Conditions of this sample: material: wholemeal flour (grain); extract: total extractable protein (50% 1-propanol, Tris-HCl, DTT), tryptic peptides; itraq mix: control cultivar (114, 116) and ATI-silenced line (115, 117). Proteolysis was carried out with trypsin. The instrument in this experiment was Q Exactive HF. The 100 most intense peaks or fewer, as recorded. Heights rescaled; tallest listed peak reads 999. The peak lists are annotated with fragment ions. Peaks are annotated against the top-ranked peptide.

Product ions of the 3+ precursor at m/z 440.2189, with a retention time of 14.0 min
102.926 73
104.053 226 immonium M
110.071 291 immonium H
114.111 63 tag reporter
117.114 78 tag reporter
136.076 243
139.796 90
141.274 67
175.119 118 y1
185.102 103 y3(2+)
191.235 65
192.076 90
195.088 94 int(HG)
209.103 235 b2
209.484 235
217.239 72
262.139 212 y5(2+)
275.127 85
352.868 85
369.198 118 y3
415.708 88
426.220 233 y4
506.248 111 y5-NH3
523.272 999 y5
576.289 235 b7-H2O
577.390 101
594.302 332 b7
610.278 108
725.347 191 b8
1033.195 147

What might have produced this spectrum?
AHGGGLTMAPGHGR (secure)

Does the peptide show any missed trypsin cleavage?
No missed sites.

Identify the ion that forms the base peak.
m/z 523.272 corresponds to y5, i.e. the last 5 residues (PGHGR), charge 1+.

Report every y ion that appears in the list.
y1, y3, y4 and y5.